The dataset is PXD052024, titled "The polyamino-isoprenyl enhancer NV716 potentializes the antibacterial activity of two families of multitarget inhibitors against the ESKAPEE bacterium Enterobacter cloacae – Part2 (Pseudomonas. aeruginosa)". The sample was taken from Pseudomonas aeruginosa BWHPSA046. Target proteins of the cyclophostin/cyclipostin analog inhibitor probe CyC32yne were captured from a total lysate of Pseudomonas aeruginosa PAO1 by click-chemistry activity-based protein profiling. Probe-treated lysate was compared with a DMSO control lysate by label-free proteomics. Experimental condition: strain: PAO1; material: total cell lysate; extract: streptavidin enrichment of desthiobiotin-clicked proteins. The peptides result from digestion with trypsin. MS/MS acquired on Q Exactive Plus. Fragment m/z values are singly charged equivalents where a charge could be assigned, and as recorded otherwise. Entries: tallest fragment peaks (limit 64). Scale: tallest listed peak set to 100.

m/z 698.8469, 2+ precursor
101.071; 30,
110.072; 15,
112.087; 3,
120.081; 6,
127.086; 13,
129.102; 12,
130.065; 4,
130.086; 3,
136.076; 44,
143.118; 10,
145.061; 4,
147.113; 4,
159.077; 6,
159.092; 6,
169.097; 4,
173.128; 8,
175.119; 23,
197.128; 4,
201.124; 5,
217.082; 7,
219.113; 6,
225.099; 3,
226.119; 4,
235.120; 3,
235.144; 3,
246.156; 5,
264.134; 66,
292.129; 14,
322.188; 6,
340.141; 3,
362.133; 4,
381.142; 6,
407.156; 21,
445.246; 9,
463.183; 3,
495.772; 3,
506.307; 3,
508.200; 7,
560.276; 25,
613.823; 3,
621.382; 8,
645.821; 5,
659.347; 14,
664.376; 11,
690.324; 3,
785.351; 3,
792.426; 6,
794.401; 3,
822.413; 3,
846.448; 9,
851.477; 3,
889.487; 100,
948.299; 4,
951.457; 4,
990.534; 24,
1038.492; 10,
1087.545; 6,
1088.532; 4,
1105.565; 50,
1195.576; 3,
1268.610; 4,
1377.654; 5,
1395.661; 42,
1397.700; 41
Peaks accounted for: 889.487 (y8), 264.134 (a2), 1105.565 (y10), 136.076 (Imm-Y), 101.071 (a1), 990.534 (y9), 175.119 (y1), 407.156 (b3), 292.129 (b2), 664.376 (y6), 445.246 (y8^2), 217.082 (DT internal), 508.200 (b4), 120.081 (Imm-F), 792.426 (y7), 1087.545 (y10-18), 159.077 (GT internal), 322.188 (y2), 1088.532 (y10-17), 226.119 (PQ internal), 1268.610 (y11), 506.307 (y4), 690.324 (p-17^2), 112.087 (Imm-R-17), 495.772 (y9^2)
Interpretation: (cam)-AYDTPQGTAIFR
Estimated confidence: low